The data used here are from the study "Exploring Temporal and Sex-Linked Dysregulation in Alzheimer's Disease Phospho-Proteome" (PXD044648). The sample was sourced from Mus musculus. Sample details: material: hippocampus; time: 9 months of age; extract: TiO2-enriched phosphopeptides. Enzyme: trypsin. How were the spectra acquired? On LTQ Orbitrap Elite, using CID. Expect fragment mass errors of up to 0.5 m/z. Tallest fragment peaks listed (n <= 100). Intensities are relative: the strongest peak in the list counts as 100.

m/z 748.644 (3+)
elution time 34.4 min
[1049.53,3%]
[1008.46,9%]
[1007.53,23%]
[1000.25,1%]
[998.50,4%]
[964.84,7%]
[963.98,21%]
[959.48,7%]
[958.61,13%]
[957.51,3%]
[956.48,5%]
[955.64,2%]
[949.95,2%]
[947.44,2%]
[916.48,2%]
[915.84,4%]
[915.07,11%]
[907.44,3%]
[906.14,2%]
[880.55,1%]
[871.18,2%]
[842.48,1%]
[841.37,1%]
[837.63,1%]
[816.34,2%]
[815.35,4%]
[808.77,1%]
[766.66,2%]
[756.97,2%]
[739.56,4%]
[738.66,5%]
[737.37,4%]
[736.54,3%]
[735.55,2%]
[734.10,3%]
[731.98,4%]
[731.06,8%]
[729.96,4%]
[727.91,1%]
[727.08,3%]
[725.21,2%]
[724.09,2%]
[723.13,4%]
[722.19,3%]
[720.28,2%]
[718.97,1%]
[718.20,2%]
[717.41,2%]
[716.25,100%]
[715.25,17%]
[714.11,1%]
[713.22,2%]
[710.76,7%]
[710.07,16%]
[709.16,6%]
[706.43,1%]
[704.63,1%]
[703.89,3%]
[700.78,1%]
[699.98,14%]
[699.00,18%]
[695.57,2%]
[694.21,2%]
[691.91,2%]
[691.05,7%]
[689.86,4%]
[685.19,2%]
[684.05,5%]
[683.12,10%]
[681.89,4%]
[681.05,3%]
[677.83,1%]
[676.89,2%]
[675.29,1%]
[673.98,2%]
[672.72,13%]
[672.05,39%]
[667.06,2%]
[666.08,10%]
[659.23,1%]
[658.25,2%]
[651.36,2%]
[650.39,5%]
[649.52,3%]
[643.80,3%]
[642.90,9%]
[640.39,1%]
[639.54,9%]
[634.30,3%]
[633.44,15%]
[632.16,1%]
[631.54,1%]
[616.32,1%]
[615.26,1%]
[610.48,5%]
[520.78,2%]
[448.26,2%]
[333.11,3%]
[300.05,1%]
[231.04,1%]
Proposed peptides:
1. TESPAEGKEQEEKS[+79.9663]GEDGEK	98%
Modified residues: phosphorylation on S14; Explained intensity: 45%; Backbone bonds with an ion: 6 of 19; Neutral mass: 2242.910 Da; Order not fixed by the main ion series: P4-E6, G7-D17, G18-E19
Peaks accounted for:
* 333.11 = y(3)
* 815.35 = y(14)++
* 963.98 = y(17)++
* 642.90 = y(17)+++
* 1007.53 = y(18)++
* 715.25 = y(19)+++
* 956.48 = b(17)++
* 1049.53 = b(19)++
* 673.98 = y(12)-H3PO4++
* 915.07 = y(17)-H3PO4++
* 958.61 = y(18)-H3PO4++
* 639.54 = y(18)-H3PO4+++
* 907.44 = b(17)-H3PO4++
* 672.05 = y(18)+++ or b(7)
* 716.25 = prec-H3PO4+++